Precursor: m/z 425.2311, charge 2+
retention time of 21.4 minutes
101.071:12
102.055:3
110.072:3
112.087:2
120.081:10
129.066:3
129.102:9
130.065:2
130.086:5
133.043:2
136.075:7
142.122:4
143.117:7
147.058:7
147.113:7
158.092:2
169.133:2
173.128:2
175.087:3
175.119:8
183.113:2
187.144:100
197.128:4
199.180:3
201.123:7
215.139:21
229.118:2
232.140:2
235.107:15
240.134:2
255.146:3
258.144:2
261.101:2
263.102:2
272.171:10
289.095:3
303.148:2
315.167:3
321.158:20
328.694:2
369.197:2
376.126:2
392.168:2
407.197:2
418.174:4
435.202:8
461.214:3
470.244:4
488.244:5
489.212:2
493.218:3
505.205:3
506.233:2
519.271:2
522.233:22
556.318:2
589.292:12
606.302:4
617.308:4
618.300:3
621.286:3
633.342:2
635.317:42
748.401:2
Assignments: 129.102 (y1-H2O+), 130.086 (y1-NH3+), 147.113 (y1+), 173.128 (internal LS-CO), 183.113 (internal LS-H2O), 187.144 (a2+), 197.128 (b2-H2O+), 201.123 (internal LS), 215.139 (b2+), 261.101 (internal NC(pam)-CO), 289.095 (internal NC(pam)), 303.148 (y2-H2O+), 315.167 (internal LSN), 321.158 (y2+), 376.126 (internal SNC(pam)), 418.174 (y3-NH3+), 435.202 (y3+), 489.212 (internal LSNC(pam)), 505.205 (y4-NH3+), 522.233 (y4+), 617.308 (y5-H2O+), 635.317 (y5+), 748.401 (y6+)
Call: TLLSNC(pam)K [very likely, 90%]
Modified residues: propionamide on C6 | Monoisotopic mass: 848.4426 Da | Explained intensity: 63% | Cleavages seen: 6 of 6

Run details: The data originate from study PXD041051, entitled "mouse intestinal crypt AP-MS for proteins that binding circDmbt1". Sample source (organism): Mus musculus. Experimental condition: material: intestinal crypt protein extract; treatment: circDmbt1 RNA probe pull-down; extract: biotin RNA probe pull-down eluate. Protein digestion was performed with trypsin. Peptides were fragmented with HCD and the spectra were recorded on Q Exactive.